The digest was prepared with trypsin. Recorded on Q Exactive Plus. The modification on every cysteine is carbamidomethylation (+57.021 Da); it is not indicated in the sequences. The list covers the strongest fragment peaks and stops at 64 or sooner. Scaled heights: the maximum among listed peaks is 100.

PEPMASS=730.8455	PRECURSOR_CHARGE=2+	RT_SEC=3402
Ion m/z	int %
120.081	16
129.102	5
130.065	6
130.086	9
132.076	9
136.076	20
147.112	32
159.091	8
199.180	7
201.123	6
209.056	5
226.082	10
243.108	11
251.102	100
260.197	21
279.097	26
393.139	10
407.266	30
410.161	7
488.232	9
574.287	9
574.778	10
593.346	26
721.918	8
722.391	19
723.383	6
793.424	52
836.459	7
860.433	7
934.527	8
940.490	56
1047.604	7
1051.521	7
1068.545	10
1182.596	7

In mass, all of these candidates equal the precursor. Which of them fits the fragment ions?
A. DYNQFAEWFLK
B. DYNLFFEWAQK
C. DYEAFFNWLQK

A fits best. The number of matched b and y ions is 11 for A, 5 for B and 3 for C.

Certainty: 0.99
Peaks accounted for: 147.112 -> y1 +K, 260.197 -> y2 +L, 407.266 -> y3 +F, 593.346 -> y4 +W, 722.391 -> y5 +E, 793.424 -> y6 +A, 940.490 -> y7 +F, 1068.545 -> y8 +Q, 1182.596 -> y9 +N, 279.097 -> b2 +DY, 393.139 -> b3 +N, 129.102 -> y1-H2O, 130.086 -> y1-NH3, 1051.521 -> y8-NH3, 251.102 -> a2, 243.108 -> internal NQ, 120.081 -> imm(F), 136.076 -> imm(Y), 159.091 -> imm(W)